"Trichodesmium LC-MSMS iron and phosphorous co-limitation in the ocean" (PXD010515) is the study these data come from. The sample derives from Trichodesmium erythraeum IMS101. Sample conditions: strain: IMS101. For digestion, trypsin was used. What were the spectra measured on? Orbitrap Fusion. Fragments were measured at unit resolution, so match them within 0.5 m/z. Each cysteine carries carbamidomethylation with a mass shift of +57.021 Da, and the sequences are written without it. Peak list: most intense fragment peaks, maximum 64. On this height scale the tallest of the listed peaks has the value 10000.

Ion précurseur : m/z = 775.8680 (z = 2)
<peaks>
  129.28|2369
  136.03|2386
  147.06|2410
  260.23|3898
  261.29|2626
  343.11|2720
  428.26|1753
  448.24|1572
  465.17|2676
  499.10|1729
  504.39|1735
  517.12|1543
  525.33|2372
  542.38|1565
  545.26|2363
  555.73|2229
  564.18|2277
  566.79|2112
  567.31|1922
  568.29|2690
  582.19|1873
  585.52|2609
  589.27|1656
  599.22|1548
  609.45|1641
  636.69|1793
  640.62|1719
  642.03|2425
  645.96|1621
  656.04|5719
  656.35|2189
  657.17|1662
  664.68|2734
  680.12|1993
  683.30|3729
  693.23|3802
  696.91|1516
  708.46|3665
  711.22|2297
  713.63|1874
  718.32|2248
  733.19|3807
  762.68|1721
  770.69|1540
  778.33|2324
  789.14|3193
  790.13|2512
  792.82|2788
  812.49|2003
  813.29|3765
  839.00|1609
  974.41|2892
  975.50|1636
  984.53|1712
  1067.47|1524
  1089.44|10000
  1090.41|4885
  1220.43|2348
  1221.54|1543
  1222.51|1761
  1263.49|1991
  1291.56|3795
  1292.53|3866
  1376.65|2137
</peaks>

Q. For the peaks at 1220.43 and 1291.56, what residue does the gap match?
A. The step is 71.13; alanine (A) has residue mass 71.04 and matches it.

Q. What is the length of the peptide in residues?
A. It contains 13 residues.

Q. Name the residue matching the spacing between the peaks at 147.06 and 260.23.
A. The observed gap, 113.17, agrees with the residue mass of leucine or isoleucine (L/I), 113.08.

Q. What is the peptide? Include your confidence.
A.
- DARPQDYQDMAIK: high, 99%

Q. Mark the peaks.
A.
147.06  y1
260.23  y2
718.32  y12 2+
343.11  b3
568.29  b5
683.30  b6
974.41  b8
1089.44  b9
545.26  b9 2+
1220.43  b10
1291.56  b11
1263.49  a11
1376.65  a12
136.03  imm Y
975.50  b8 isotope
1090.41  b9 isotope
1221.54  b10 isotope
1292.53  b11 isotope

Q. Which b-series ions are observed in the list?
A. b3, b5, b6, b8, b9, b10 and b11.

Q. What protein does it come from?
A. Chorismate synthase (aroC, Q110N5), residues 88 to 100.

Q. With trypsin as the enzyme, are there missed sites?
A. None present.

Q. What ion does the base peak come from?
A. Peak at m/z 1089.44, assigned b9: the first 9 residues (DARPQDYQD), charge 1+.